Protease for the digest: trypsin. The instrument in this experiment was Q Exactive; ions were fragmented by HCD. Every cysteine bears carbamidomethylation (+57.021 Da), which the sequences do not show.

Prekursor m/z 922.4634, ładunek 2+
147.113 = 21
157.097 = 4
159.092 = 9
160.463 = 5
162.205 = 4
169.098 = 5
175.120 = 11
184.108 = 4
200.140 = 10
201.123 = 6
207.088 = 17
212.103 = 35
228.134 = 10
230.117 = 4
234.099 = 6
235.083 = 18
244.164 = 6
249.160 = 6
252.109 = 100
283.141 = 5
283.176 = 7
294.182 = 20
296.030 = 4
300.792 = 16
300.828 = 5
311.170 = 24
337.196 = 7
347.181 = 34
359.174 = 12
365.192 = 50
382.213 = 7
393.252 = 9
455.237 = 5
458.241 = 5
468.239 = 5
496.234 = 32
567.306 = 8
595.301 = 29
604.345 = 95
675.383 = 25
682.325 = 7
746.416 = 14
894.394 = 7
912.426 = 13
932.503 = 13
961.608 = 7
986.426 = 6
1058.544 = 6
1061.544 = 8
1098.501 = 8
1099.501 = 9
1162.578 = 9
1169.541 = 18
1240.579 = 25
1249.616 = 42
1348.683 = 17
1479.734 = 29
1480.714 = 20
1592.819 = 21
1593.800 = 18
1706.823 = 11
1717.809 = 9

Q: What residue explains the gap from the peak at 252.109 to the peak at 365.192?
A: It works out to 113.083, which fits leucine or isoleucine (L/I) (residue mass 113.084).

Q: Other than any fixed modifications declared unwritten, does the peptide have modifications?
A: No modification to report.

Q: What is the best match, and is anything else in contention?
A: HNIMVSTEWAAPNVFK, 0.99

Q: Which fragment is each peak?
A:
- y1, 147.113
- imm(W), 159.092
- internal-AP, 169.098
- internal-PN-CO, 184.108
- internal-NI-CO, 200.140
- internal-PN, 212.103
- internal-NI, 228.134
- b2-H2O, 234.099
- b2-NH3, 235.083
- b2, 252.109
- internal-APN, 283.141
- y2, 294.182
- internal-PNV, 311.170
- a3, 337.196
- b3-H2O, 347.181
- internal-NIM, 359.174
- b3, 365.192
- y3, 393.252
- y8-NH3²⁺, 458.241
- a4, 468.239
- b4, 496.234
- a5, 567.306
- b5, 595.301
- y5, 604.345
- y6, 675.383
- b6, 682.325
- y7, 746.416
- b8, 912.426
- y8, 932.503
- y9, 1061.544
- b9, 1098.501
- b9 13C, 1099.501
- y10, 1162.578
- b10, 1169.541
- b11, 1240.579
- y11, 1249.616
- y12, 1348.683
- y13, 1479.734
- y14, 1592.819

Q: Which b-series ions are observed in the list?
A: b2, b3, b4, b5, b6, b8, b9, b10 and b11.

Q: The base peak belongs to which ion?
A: The ion at m/z 252.109 is b2, corresponding to the first 2 residues (HN), charge 1+.

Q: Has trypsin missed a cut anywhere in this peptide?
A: Zero missed sites.

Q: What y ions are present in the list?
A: y1, y2, y3, y5, y6, y7, y8, y9, y10, y11, y12, y13 and y14.